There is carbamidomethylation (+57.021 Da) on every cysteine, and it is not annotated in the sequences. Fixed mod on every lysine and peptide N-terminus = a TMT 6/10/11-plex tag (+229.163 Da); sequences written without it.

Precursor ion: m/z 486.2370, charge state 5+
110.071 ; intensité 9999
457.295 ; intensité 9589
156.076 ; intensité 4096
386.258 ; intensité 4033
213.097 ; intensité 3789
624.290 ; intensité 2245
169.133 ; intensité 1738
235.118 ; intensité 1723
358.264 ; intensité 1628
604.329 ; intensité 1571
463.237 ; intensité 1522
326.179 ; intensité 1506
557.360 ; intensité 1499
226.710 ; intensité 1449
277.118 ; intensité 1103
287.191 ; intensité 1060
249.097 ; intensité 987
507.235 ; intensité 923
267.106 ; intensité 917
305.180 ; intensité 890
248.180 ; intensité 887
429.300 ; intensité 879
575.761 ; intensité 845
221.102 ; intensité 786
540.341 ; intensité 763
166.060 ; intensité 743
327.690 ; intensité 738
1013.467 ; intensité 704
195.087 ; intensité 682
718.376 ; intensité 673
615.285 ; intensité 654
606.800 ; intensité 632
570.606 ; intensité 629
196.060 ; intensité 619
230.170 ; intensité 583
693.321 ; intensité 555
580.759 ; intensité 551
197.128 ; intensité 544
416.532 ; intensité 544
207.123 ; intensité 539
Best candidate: GVAM[Oxidation]NPVEHPHGGGNHQHIGH
Probability: 0.99
Precursor error: -5.2 ppm | Matched intensity: 82% | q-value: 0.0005 | Peptide ends: one end was not made by the enzyme
Assignments:
156.076  y1
213.097  y2
326.179  y3
463.237  y4
1013.467  y10
507.235  y10²⁺
575.761  y11²⁺
624.290  y12²⁺
416.532  y12³⁺
570.606  y16³⁺
287.191  b1
386.258  b2
457.295  b3
604.329  b4
718.376  b5
195.087  y2-H2O
358.264  a2
429.300  a3
169.133  int PV-CO
197.128  int PV
207.123  int HP-CO
235.118  int HP
249.097  int EH-H2O
267.106  int EH
110.071  imm H
230.170  cleaved tag

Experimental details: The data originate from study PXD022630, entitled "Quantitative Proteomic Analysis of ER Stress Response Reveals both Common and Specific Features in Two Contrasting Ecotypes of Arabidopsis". Sample species: Arabidopsis thaliana. Conditions of this sample: material: whole seedlings. The digest was prepared with trypsin. Measured on Q Exactive (HCD).